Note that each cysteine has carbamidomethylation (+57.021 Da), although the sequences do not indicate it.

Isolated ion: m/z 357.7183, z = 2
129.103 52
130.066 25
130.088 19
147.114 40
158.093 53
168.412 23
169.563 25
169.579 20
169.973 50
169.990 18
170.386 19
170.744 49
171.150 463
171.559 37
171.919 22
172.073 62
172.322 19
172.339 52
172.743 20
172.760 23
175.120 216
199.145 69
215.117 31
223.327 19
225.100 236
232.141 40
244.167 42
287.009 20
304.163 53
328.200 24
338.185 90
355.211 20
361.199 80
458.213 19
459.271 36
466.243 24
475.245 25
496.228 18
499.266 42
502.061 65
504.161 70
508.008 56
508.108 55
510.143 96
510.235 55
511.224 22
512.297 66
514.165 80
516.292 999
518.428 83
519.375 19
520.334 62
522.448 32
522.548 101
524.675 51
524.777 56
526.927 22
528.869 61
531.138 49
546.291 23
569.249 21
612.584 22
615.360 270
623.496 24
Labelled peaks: 175.120 [y1 +R], 232.141 [y2 +G], 459.271 [y4 +NI], 516.292 [y5 +G], 615.360 [y6 +V], 199.145 [b2 +VV], 158.093 [y1-NH3], 215.117 [y2-NH3], 328.200 [y3-NH3], 499.266 [y5-NH3], 171.150 [a2], 172.073 [int GN]
Peptide matches:
  VVGNIGR 0.99
PTMs: none
Molecular formula: C30H55N11O9
Theoretical neutral mass: 713.4184 Da
Intensity explained: 50%
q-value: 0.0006
Protein match: Pyridoxal phosphate homeostasis protein (At1g11930, Q944L8)
Measured neutral mass: 713.422 Da
Order taken from the database: N4-I5

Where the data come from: The biological source of the sample is Arabidopsis thaliana. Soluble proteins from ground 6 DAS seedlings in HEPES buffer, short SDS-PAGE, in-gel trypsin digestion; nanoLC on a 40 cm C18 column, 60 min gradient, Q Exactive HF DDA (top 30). Experimental condition: strain: Col-0; genotype: wild type; material: seedlings (cotyledons); treatment: lincomycin; time: 6 days after sowing; extract: soluble protein fraction. Protease for the digest: trypsin.